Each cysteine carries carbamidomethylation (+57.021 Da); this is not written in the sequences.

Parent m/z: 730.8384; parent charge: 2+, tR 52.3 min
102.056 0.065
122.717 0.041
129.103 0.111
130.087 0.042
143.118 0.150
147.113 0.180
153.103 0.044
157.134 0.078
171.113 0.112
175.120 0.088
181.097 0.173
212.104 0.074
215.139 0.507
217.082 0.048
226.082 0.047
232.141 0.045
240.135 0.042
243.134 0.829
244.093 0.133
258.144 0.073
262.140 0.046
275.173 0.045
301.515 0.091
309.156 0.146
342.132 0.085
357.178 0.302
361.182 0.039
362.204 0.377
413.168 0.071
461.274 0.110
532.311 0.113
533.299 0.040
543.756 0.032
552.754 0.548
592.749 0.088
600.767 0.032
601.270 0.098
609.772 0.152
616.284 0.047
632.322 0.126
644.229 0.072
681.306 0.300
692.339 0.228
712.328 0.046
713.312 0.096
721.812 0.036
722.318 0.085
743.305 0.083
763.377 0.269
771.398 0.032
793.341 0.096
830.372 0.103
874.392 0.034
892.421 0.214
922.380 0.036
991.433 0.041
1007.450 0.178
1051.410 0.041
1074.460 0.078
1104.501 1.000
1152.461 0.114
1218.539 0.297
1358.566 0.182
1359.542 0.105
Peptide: LENPDEACAVSQK (99%)
Modified residues: only the fixed ones | Precursor error: +0.6 ppm | Matched intensity: 70% | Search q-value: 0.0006 | Measured neutral mass: 1459.662 Da | Stretches of unproven order: L1-E2
Interpreted peaks:
102.056 → Imm-E
129.103 → y1-18
130.087 → y1-17
143.118 → internal AV-28
147.113 → y1
171.113 → internal AV
212.104 → internal NP
215.139 → a2
226.082 → internal EN-18
243.134 → b2
244.093 → internal EN
258.144 → y2-17
275.173 → y2
342.132 → internal PDE
357.178 → b3
362.204 → y3
413.168 → internal PDEA
461.274 → y4
532.311 → y5
543.756 → y10-18^2+
552.754 → y10^2+
600.767 → y11-18^2+
609.772 → y11^2+
692.339 → y6
722.318 → precursor-17^2+
763.377 → y7
892.421 → y8
1007.450 → y9
1104.501 → y10
1218.539 → y11

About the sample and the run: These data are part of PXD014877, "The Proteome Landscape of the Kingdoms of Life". Sample details: organism: Gallus gallus; fraction: high-pH fraction 7. Digestion enzyme: trypsin. The instrument in this experiment was Q Exactive; ions were fragmented by HCD.